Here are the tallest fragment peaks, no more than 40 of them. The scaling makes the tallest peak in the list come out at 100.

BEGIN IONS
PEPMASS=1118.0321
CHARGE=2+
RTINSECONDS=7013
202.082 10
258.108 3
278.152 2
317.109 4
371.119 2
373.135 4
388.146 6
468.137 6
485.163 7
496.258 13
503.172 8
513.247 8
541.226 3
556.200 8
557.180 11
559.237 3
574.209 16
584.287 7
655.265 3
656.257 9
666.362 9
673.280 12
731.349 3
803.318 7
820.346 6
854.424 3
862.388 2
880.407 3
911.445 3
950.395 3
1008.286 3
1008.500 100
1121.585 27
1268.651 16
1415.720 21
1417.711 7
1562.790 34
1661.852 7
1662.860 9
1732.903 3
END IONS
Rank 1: NSDADAVFFFLPGGMGIAFMK (99%)
Modified residues: none
Monoisotopic mass: 2234.0540 Da
Cleavages seen: 15 of 20
Protein: Amino acid/amide ABC transporter substrate-binding protein, HAAT family (Pden_5095, A1BCB1)
Position in protein: 207-227
Organism: Paracoccus denitrificans
Observed mass: 2234.050 Da
Order taken from the database: N1-S2, G14-M15, G16-I17, A18-F19, M20-K21
Assigned peaks: 202.082 b2 | 258.108 int ADA | 278.152 y2 | 317.109 b3 | 371.119 b4-NH3 | 373.135 int DADA | 388.146 b4 | 485.163 b5-H2O | 496.258 y4 | 503.172 b5 | 513.247 int PGGMGI | 556.200 b6-H2O | 557.180 b6-NH3 | 574.209 b6 | 655.265 b7-H2O | 656.257 b7-NH3 | 666.362 y6 | 673.280 b7 | 803.318 b8-NH3 | 820.346 b8 | 854.424 y8 | 911.445 y9 | 950.395 b9-NH3 | 1008.500 y10 | 1121.585 y11 | 1268.651 y12 | 1415.720 y13 | 1562.790 y14 | 1661.852 y15 | 1662.860 y15 isotope | 1732.903 y16

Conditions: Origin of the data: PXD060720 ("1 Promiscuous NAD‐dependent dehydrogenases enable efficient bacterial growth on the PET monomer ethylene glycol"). Species: Paracoccus denitrificans SD1. Sample conditions: material: cells. Protease used: trypsin. Instrument and fragmentation method: Orbitrap Exploris 480, HCD.